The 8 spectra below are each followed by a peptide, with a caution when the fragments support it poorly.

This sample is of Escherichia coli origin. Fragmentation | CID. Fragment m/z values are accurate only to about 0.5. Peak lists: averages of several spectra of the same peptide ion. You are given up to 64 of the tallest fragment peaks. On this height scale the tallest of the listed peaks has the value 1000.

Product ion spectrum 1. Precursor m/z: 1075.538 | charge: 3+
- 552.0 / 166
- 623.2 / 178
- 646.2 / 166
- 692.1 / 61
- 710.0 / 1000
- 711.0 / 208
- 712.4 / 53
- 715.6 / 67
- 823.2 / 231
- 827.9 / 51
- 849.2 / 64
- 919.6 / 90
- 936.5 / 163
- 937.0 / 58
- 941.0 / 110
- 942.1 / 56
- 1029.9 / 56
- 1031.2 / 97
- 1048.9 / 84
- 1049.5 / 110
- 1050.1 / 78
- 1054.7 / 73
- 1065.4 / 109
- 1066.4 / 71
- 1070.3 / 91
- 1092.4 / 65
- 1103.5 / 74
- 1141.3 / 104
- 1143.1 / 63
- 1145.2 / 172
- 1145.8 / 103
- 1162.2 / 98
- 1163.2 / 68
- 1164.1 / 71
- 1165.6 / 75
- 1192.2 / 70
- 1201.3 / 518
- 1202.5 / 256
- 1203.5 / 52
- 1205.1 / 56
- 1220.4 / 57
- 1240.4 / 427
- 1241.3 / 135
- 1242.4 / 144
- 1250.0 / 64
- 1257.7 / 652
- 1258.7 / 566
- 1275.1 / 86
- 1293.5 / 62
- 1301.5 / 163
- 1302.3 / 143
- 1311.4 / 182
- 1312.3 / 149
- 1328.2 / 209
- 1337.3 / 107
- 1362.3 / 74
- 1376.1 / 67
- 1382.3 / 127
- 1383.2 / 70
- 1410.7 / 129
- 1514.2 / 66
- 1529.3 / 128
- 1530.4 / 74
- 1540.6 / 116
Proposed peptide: (ac)-SITKDQIIEAVAAMSVM(ox)DVVELISAM(ox)EEK - 0.60 / (ac)-SITKDQIIEAVAAM(ox)SVMDVVELISAM(ox)EEK - 0.40
Same sequence; the site is what is uncertain.
Assigned peaks for the first candidate: y4 = 552.0; y5 = 623.2; y6 = 710.0; y7 = 823.2; y9 = 1065.4; b9 = 1070.3; b10 = 1141.3; b11 = 1240.4; b12 = 1311.4; b19++ = 1031.2; b21++ = 1145.2; b22++ = 1201.3; b23++ = 1257.7; b24++ = 1301.5; b25++ = 1337.3; b26++ = 1410.7; b12-H2O = 1293.5; b25-H2O++ = 1328.2; y6 13C = 711.0; y9 13C = 1066.4; b11 13C = 1241.3; b12 13C = 1312.3

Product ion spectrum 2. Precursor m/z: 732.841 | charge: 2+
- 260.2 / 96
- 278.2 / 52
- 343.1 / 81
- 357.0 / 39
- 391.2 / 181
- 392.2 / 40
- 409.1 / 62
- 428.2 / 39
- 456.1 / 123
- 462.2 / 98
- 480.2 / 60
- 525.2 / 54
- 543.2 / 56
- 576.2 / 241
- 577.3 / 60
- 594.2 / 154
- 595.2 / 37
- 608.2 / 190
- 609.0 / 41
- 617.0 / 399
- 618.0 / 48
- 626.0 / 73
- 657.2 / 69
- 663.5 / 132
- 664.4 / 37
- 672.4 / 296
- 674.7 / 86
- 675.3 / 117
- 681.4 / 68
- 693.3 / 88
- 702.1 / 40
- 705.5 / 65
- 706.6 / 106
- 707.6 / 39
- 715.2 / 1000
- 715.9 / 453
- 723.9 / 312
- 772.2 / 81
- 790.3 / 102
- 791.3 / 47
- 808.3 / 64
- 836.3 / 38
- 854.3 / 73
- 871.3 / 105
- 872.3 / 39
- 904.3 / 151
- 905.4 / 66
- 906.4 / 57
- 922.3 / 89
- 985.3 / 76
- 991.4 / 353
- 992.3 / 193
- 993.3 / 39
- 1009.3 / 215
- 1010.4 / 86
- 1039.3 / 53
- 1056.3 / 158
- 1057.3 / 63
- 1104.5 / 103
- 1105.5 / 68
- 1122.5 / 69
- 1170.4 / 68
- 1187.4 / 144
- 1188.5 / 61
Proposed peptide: VDQLSNDVNAM(ox)RS - 0.99
Assigned peaks: y3 = 409.1; y4 = 480.2; y5 = 594.2; y6 = 693.3; y7 = 808.3; y8 = 922.3; y9 = 1009.3; y10 = 1122.5; b3 = 343.1; b4 = 456.1; b5 = 543.2; b6 = 657.2; b7 = 772.2; b8 = 871.3; b9 = 985.3; b10 = 1056.3; y5-H2O = 576.2; y6-H2O = 675.3; y7-H2O = 790.3; y8-H2O = 904.3; y10-H2O = 1104.5; b5-H2O = 525.2; b8-NH3 = 854.3; b10-NH3 = 1039.3; a4 = 428.2; y4-H2O or y8++ = 462.2; precursor-H2O++ = 723.9; y5-H2O 13C = 577.3; y5 13C = 595.2; b8 13C = 872.3; y8-H2O 13C = 905.4; y9 13C = 1010.4; b10 13C = 1057.3; y10-H2O 13C = 1105.5

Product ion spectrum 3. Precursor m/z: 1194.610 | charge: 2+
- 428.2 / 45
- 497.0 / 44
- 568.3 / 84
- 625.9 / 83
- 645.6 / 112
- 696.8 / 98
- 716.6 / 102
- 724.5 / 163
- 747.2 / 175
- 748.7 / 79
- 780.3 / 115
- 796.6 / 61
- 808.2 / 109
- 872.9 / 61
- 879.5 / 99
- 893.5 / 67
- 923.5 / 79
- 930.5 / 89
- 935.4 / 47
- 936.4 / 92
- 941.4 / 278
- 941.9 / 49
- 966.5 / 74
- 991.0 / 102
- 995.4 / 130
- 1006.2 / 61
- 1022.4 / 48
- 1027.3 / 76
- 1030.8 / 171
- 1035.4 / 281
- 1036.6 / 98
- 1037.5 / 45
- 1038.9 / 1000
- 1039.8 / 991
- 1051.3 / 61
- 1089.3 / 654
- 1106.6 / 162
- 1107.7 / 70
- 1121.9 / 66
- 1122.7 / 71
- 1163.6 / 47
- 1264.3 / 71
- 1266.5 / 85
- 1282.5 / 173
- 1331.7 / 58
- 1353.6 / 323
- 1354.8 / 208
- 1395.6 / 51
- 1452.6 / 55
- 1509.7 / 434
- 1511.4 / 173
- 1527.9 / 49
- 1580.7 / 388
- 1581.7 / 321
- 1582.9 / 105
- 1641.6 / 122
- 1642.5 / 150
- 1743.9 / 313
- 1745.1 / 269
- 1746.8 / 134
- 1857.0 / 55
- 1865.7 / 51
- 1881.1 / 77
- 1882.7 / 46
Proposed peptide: VIVPVHYAGVAC(cam)EMDTIMALAK - 0.99
Assigned peaks: y7 = 747.2; y10 = 1122.7; y11 = 1282.5; y12 = 1353.6; y13 = 1452.6; y14 = 1509.7; y15 = 1580.7; y16 = 1743.9; y17++ = 941.4; y19++ = 1038.9; b6 = 645.6; b7 = 808.2; b8 = 879.5; b9 = 936.4; b10 = 1035.4; b11 = 1106.6; b12 = 1266.5; b13 = 1395.6; b15 = 1641.6; a7 = 780.3; b10 13C = 1036.6; b11 13C = 1107.7; y15 13C = 1581.7; b15 13C = 1642.5; y16 13C = 1745.1

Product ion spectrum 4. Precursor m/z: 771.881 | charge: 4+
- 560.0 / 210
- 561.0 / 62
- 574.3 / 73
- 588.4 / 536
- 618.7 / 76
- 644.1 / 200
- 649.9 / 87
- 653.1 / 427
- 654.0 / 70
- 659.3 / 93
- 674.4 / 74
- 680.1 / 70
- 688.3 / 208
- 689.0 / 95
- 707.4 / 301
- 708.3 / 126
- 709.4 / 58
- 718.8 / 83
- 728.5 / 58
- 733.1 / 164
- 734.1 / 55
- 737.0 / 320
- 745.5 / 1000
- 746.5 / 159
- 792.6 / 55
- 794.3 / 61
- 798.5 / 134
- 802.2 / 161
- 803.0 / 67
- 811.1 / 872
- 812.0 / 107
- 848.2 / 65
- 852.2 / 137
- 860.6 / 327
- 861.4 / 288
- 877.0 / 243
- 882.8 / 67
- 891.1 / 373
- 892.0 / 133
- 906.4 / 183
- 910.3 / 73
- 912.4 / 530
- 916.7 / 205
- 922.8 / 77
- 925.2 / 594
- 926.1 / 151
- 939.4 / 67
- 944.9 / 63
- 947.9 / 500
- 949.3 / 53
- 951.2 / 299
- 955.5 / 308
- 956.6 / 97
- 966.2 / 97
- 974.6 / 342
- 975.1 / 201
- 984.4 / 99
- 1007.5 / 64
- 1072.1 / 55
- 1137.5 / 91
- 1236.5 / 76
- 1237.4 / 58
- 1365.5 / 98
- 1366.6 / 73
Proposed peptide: SFDPM(ox)ISETLVEVMNAEGPQLHTNAIPK - 0.90
Assigned peaks: y10++ = 560.0; y11++ = 588.4; y12++ = 653.1; y14++ = 745.5; y15++ = 811.1; y16++ = 860.6; y17++ = 925.2; y18++ = 974.6; y26+++ = 951.2; b6 = 707.4; b7 = 794.3; b10 = 1137.5; b11 = 1236.5; b12 = 1365.5; b14++ = 798.5; b16++ = 891.1; b17++ = 955.5; b18++ = 984.4; b6 13C = 708.3; b11 13C = 1237.4; b12 13C = 1366.6

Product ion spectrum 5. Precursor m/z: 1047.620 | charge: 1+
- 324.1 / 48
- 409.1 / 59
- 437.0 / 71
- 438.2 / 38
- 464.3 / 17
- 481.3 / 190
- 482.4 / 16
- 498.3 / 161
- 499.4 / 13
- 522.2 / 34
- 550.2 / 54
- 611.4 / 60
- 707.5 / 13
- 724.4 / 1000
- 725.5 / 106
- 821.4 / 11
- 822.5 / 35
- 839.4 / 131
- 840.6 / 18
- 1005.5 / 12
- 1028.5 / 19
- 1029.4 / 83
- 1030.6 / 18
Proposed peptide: Q(pyro)PDLIPLLR - 0.99
Assigned peaks: y4 = 498.3; y5 = 611.4; y6 = 724.4; y7 = 839.4; b5 = 550.2; y4-NH3 = 481.3; a4 = 409.1; a5 = 522.2; precursor-H2O = 1029.4; y4-NH3 13C = 482.4; y4 13C = 499.4; y6 13C = 725.5; y7 13C = 840.6

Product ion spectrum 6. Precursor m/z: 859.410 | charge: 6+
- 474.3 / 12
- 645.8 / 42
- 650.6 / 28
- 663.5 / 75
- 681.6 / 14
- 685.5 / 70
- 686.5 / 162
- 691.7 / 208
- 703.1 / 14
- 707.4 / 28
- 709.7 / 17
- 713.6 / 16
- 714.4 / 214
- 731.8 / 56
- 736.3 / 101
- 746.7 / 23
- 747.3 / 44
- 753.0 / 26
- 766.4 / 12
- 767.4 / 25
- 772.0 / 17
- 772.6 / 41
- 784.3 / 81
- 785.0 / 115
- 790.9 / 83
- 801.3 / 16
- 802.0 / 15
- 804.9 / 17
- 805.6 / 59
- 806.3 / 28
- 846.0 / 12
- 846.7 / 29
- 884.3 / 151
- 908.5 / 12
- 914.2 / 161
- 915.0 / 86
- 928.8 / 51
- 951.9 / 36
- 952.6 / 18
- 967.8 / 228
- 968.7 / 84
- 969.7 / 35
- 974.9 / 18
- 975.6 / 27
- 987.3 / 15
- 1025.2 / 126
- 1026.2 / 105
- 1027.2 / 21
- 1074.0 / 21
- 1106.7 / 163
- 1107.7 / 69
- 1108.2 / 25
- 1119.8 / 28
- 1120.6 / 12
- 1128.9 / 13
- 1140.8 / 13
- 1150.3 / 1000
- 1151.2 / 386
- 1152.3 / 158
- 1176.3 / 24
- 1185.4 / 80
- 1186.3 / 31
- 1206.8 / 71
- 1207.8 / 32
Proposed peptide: TTLNGEGLQHEDGHSHIQSLTIPNC(cam)ISYDPAYAYEVAVIMHDGLER - 0.90
Assigned peaks: y17++ = 967.8; y18++ = 1025.2; y19++ = 1106.7; y20++ = 1150.3; b17++ or b25+++ = 914.2

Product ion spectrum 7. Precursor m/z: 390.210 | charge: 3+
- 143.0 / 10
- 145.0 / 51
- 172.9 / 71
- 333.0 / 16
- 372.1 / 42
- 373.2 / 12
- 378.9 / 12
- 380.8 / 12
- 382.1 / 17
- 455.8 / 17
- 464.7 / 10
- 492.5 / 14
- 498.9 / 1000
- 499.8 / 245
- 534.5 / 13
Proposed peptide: TAPHIM(ox)VVER - 0.90
Assigned peaks: y8++ = 498.9; b2 = 172.9; a2 = 145.0

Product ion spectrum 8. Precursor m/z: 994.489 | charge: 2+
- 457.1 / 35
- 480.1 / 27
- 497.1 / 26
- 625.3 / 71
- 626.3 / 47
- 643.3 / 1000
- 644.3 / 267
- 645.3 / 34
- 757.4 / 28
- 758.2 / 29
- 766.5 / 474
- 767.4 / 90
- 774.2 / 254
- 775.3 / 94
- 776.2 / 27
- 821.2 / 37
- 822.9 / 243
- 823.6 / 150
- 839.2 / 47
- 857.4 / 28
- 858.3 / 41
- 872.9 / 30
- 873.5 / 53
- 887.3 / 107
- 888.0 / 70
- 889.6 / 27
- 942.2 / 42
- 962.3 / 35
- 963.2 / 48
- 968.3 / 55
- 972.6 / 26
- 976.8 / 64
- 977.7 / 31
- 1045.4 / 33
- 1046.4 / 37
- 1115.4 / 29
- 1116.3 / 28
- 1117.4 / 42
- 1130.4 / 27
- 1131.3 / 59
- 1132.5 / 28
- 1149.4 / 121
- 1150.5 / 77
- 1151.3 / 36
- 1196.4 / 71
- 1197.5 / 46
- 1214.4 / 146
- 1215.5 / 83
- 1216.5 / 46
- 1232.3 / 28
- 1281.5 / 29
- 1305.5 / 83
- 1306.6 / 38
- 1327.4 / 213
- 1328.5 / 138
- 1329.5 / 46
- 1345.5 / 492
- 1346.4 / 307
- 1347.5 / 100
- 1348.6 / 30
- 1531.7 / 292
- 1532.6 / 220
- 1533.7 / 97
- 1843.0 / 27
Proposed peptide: TIELPEGVEM(ox)VMPGDNIK - 0.99
Assigned peaks: y6 = 643.3; y7 = 774.2; y8 = 873.5; y10 = 1149.4; y12 = 1305.5; y14 = 1531.7; y14++ = 766.5; y15++ = 822.9; y16++ = 887.3; b4 = 457.1; b8 = 839.2; b9 = 968.3; b10 = 1115.4; b11 = 1214.4; b12 = 1345.5; y10-H2O = 1131.3; b8-H2O = 821.2; b11-H2O = 1196.4; b12-H2O = 1327.4; y6 13C = 644.3; y7 13C = 775.3; y10 13C = 1150.5; b11-H2O 13C = 1197.5; b11 13C = 1215.5; y12 13C = 1306.6; b12-H2O 13C = 1328.5; b12 13C = 1346.4; y14 13C = 1532.6